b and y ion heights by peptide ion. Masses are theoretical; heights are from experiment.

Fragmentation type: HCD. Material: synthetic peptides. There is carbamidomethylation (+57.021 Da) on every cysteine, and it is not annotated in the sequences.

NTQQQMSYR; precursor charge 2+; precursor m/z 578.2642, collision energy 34
175.12|22.42 y1
216.10|23.10 b2
338.18|16.86 y2
342.66|0.61 y5²⁺
344.16|8.76 b3
406.69|0.41 y6²⁺
425.21|54.83 y3
470.72|1.37 y7²⁺
472.22|3.83 b4
556.25|56.40 y4
600.27|1.61 b5
684.31|67.82 y5
812.37|100.00 y6
940.43|62.50 y7
1041.48|2.97 y8

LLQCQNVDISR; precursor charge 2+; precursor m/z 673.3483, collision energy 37
175.12|21.26 y1
227.18|20.86 b2
262.15|31.81 y2
355.23|10.08 b3
375.24|69.78 y3
490.26|52.88 y4
496.23|2.40 y8²⁺
515.26|1.79 b4
560.26|0.56 y9²⁺
589.33|25.17 y5
703.37|49.49 y6
831.43|41.58 y7
991.46|100.00 y8
1119.52|43.29 y9
1232.61|4.64 y10

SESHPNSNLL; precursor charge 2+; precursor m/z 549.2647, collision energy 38
132.10|59.38 y1
217.08|25.51 b2
245.19|19.90 y2
370.15|2.00 b7²⁺
427.18|2.96 b8²⁺
441.17|88.28 b4
483.72|3.50 b9²⁺
538.23|6.18 b5
652.27|29.47 b6
739.30|31.30 b7
853.34|100.00 b8
966.43|14.22 b9

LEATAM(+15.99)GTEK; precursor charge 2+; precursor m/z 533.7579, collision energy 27
147.11|10.53 y1
243.13|67.68 b2
314.17|15.61 b3
377.18|5.65 y7²⁺
412.69|8.80 y8²⁺
652.30|13.90 y6
753.34|30.35 y7
824.38|100.00 y8
953.42|20.58 y9

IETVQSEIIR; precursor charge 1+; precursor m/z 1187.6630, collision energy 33
175.12|100.00 y1
243.13|29.86 b2
288.20|14.78 y2
344.18|46.97 b3
401.29|45.78 y3
443.25|20.04 b4
530.33|9.44 y4
571.31|18.57 b5
617.36|16.03 y5
658.34|12.07 b6
745.42|8.32 y6
787.38|17.54 b7
844.49|10.05 y7
900.47|10.99 b8
945.54|66.16 y8
1013.55|2.54 b9
1074.58|3.56 y9

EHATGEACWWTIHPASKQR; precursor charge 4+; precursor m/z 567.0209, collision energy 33
175.12|5.41 y1
267.11|14.48 b2
303.18|2.96 y2
313.13|2.51 b6²⁺
338.15|12.65 b3
343.70|15.37 y6²⁺
348.65|7.83 b7²⁺
408.56|1.90 y10³⁺
412.23|32.91 y7²⁺
428.67|1.04 b8²⁺
431.27|1.39 y3
439.19|6.46 b4
468.77|9.74 y8²⁺
470.59|1.56 y11³⁺
496.22|6.46 b5
518.30|5.01 y4
519.30|46.95 y9²⁺
523.93|3.99 y12³⁺
589.34|5.50 y5
612.34|84.67 y10²⁺
625.26|33.64 b6
686.39|100.00 y6
696.29|29.79 b7
705.38|41.11 y11²⁺
785.39|8.56 y12²⁺
820.91|2.43 y13²⁺
823.45|23.62 y7
856.33|25.27 b8
936.54|5.75 y8
1037.59|6.75 y9
1042.40|4.94 b9
1223.66|1.05 y10

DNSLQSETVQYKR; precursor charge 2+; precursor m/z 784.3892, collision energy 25
175.12|20.06 y1
230.08|22.52 b2
303.21|13.24 y2
317.11|47.05 b3
430.19|21.92 b4
466.28|18.97 y3
505.77|1.61 y8²⁺
558.25|12.81 b5
569.80|19.73 y9²⁺
594.34|27.00 y4
626.34|26.22 y10²⁺
645.28|5.09 b6
669.85|43.29 y11²⁺
693.40|13.88 y5
726.88|63.18 y12²⁺
774.33|4.48 b7
794.45|39.72 y6
875.37|4.82 b8
923.49|26.29 y7
974.44|3.03 b9
1010.53|100.00 y8
1102.50|3.31 b10
1138.59|76.22 y9
1251.67|11.65 y10
1265.56|5.49 b11
1338.70|4.43 y11
1393.66|1.80 b12